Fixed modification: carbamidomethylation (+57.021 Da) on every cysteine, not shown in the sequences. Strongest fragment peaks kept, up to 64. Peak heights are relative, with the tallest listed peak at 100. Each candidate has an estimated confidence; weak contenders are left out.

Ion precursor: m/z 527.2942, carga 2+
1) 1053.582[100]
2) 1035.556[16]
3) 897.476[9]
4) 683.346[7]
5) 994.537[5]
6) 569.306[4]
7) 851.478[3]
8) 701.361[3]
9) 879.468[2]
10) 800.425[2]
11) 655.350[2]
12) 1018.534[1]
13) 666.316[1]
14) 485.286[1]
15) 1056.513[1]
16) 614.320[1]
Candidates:
1. RPVSENPVR | secure, 99%
Mods: none | Theoretical neutral mass: 1052.5727 Da | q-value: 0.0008 | Neutral mass: 1052.574 Da | Stretches of unproven order: P7-V8
Fragment ions:
y4: 485.286
b5: 569.306
y5: 614.320
a6: 655.350
b6-NH3: 666.316
b6: 683.346
y6: 701.361
y7: 800.425
a8: 851.478
b8: 879.468
y8: 897.476
p: 1053.582

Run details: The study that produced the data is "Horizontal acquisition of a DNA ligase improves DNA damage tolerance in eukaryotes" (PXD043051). Sampled organism(s): Adineta vaga. Experimental condition: material: whole animal soluble protein extract. Digestion of the proteins employed trypsin. Data were collected on timsTOF Pro.